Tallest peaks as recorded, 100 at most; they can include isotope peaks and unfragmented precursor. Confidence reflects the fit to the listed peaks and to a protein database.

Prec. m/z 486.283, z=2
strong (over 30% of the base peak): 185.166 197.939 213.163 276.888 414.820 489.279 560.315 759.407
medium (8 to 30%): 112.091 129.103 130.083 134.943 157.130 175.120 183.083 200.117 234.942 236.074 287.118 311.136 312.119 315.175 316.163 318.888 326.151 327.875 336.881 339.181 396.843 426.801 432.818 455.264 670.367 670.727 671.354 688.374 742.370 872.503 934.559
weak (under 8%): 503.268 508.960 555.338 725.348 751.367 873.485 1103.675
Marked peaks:
- 175.12: y1
- 489.28: y5
- 560.32: y6
- 688.37: y7
- 759.41: y8
- 872.50: y9
- 213.16: b2
- 315.18: y3-H2O
- 316.16: y3-NH3
- 670.37: y7-H2O
- 671.35: y7-NH3
- 742.37: y8-NH3
- 185.17: a2
Candidate: VLAQAGVASR (confidence 99%)
Calculated mass: 970.5560 Da
Species: Corynebacterium glutamicum
Order not fixed by the main ion series: G6-S9

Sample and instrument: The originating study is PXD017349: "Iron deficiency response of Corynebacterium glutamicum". The origin of the sample is Corynebacterium glutamicum ATCC 13032. The sample: strain: ATCC 13032; genotype: wild type; material: cells; medium: glucose minimal medium; time: late exponential phase; treatment: regular iron; dose: 36 µM iron. Protease for the digest: trypsin. Spectrometer: TripleTOF 6600.